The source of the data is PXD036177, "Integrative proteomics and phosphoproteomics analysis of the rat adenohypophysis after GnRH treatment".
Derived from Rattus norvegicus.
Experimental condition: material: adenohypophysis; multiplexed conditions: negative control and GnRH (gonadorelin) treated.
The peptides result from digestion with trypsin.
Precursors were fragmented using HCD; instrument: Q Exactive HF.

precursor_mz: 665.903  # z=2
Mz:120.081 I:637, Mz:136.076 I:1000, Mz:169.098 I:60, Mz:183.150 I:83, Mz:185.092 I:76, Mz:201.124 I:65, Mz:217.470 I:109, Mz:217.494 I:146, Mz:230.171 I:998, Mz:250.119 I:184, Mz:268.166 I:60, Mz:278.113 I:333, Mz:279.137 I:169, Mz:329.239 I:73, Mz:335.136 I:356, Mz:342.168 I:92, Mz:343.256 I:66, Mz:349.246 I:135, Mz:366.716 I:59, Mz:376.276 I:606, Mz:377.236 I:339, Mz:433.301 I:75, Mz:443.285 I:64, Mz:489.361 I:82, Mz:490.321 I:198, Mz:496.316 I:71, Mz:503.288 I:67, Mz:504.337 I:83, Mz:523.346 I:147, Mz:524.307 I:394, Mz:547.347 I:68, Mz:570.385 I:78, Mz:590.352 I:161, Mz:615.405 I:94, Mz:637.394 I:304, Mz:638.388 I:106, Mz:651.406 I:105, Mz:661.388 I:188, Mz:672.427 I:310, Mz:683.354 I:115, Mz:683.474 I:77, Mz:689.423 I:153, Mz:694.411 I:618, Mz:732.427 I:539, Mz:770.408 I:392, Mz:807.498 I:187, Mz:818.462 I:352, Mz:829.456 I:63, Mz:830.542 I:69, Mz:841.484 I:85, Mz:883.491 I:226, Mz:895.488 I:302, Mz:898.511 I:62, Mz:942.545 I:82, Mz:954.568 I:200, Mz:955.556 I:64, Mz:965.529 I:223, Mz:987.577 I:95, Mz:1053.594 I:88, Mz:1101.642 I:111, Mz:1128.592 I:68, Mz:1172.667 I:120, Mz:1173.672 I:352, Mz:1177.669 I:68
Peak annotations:
m/z 376.276: y1
m/z 433.301: y2
m/z 490.321: y3
m/z 807.498: y6
m/z 954.568: y7
m/z 377.236: b1
m/z 524.307: b2
m/z 637.394: b3
m/z 694.411: b4
m/z 841.484: b5
m/z 898.511: b6
m/z 349.246: a1
m/z 496.316: a2
m/z 120.081: F immonium
m/z 230.171: whole tag
Top hit: (+229.16)-FFIGFGGK(+229.16)
Posterior probability: 0.99
Modified residues: a TMT 6/10/11-plex tag on the N-terminus and a TMT 6/10/11-plex tag on K8
Chemical formula: C61[13C]8H101N11[15N]2O13
Calculated monoisotopic mass: 1329.7851 Da
Observed mass: 1329.791 Da
Stretches of unproven order: none